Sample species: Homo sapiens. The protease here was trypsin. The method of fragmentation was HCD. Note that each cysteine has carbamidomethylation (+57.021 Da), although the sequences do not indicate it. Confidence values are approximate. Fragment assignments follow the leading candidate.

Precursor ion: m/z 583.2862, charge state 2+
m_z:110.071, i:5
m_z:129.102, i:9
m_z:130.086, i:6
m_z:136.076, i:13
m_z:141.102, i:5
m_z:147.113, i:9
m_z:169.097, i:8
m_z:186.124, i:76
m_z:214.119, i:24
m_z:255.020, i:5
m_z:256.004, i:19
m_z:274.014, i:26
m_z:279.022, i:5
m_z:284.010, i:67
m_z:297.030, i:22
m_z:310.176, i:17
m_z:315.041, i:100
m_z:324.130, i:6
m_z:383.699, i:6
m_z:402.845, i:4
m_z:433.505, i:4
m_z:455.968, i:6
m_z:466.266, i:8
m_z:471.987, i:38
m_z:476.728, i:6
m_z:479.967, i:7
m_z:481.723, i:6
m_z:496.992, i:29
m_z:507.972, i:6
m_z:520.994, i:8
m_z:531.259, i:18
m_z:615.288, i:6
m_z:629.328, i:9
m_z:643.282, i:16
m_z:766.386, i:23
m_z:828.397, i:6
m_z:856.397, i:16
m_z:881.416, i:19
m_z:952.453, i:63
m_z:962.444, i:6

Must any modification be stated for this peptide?
No, none to report.

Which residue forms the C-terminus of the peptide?
Lysine [K].

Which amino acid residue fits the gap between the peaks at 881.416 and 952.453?
Measured gap 71.037 versus residue mass 71.037: a match to alanine (A).

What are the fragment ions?
immonium H 110.071 | y1-H2O 129.102 | y1-NH3 130.086 | immonium Y 136.076 | y1 147.113 | a2 186.124 | b2 214.119 | y2 310.176 | internal ADH 324.130 | y6(2+) 383.699 | y4 466.266 | y8(2+) 476.728 | y5 629.328 | y6 766.386 | a8 828.397 | b8 856.397 | y7 881.416 | y8 952.453

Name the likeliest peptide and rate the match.
NVADHYGVYK, probability 0.99

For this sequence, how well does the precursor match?
Calculated m/z: 583.2855; error: +1.3 ppm.

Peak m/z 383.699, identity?
Ion: y6(2+). m/z: 383.699. Corresponds to the last 6 residues (HYGVYK), charge 2+.

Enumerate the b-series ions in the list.
b2 and b8.